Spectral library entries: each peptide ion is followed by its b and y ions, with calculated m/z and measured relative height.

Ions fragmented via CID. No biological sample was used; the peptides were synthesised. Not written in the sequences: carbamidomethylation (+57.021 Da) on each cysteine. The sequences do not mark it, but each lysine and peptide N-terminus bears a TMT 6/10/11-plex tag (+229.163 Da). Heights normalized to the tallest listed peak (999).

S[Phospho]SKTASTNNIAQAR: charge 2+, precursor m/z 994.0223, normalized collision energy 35
374.215	40	y3
397.169	40	b1
444.238	10	y8++
445.252	100	y4
484.201	10	b2
487.754	30	y9++
558.336	100	y5
573.797	30	y11++
601.315	40	b7++
658.337	20	b8++
672.379	140	y6
715.358	90	b9++
752.426	100	y12++
771.900	50	b10++
786.422	170	y7
795.942	999	y13++
807.419	60	b11++
841.458	110	b3
871.448	110	b12++
887.469	340	y8
906.966	130	b13++
974.501	210	y9
1013.543	30	b5
1045.538	230	y10
1100.575	10	b6
1146.586	230	y11
1201.623	10	b7
1315.666	30	b8
1429.709	10	b9
1503.844	40	y12
1542.793	60	b10
1590.876	140	y13
1613.830	30	b11
1741.889	30	b12
1812.926	50	b13

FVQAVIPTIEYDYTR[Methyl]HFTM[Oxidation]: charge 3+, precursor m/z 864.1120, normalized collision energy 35
267.101	30	y2
377.239	40	b1
411.700	20	y6++
414.169	50	y3
476.307	60	b2
493.232	90	y7++
551.228	110	y4
604.366	120	b3
632.277	120	y9++
675.403	330	b4
696.798	40	y10++
721.345	90	y5
753.340	80	y11++
774.471	709	b5
803.864	280	y12++
822.393	140	y6
852.390	380	y13++
887.555	999	b6
908.932	20	y14++
984.608	30	b7
985.456	90	y7
993.985	50	y16++
1020.554	360	b15++
1058.014	50	y17++
1085.656	80	b8
1089.083	509	b16++
1100.483	170	y8
1107.549	50	y18++
1162.617	400	b17++
1198.740	20	b9
1213.141	10	b18++
1263.546	160	y9
1327.782	50	b10
1392.589	90	y10
1505.673	20	y11
1605.873	70	b12
1606.721	30	y12
1703.773	130	y13
1816.857	10	y14

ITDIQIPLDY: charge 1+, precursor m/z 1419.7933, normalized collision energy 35
444.302	10	b2
559.329	260	b3
672.413	130	b4
800.472	639	b5
913.556	999	b6
1010.608	20	b7
1123.692	60	b8
1238.719	410	b9